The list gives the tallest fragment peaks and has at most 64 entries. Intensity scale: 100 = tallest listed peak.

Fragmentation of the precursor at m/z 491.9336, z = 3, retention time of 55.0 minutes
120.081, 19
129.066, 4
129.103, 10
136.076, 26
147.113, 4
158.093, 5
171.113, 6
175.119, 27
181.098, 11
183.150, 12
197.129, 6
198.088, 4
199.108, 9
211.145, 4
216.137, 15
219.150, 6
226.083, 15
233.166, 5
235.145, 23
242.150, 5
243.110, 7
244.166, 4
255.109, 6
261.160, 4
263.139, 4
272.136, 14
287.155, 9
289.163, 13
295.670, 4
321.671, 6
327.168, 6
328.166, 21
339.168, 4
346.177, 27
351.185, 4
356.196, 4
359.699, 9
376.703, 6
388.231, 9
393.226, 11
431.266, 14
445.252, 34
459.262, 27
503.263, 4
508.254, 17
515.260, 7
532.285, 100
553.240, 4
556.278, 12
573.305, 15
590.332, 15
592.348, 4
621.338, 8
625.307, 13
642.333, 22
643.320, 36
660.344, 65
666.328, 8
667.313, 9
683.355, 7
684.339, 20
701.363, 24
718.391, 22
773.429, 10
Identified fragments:
- 175.119: y1 +R
- 289.163: y2 +N
- 388.231: y3 +V
- 445.252: y4 +G
- 532.285: y5 +S
- 660.344: y6 +Q
- 773.429: y7 +L
- 199.108: b2 +PT
- 346.177: b3 +F
- 459.262: b4 +L
- 573.305: b5 +N
- 701.363: b6 +Q
- 158.093: y1-NH3
- 272.136: y2-NH3
- 515.260: y5-NH3
- 642.333: y6-H2O
- 643.320: y6-NH3
- 321.671: y6-H2O++
- 181.098: b2-H2O
- 328.166: b3-H2O
- 556.278: b5-NH3
- 683.355: b6-H2O
- 684.339: b6-NH3
- 171.113: a2
- 431.266: a4
- 233.166: FL-CO internal
- 242.150: QL internal
- 243.110: NQ internal
- 261.160: FL internal
- 356.196: LNQ internal
- 503.263: FLNQ internal
- 120.081: Imm-F
Proposed sequence: PTFLNQLQSGVNR, probability 99%
Calculated monoisotopic mass: 1472.7736 Da | Precursor error: +3.7 ppm | Matched intensity: 67% | Bonds covered: 11 of 12 | Source protein: Cytoplasmic dynein 1 heavy chain 1 (DYNC1H1, Q14204) | Organism: Homo sapiens | Neutral mass: 1472.779 Da

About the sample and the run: The sample derives from Homo sapiens. The method of fragmentation was HCD.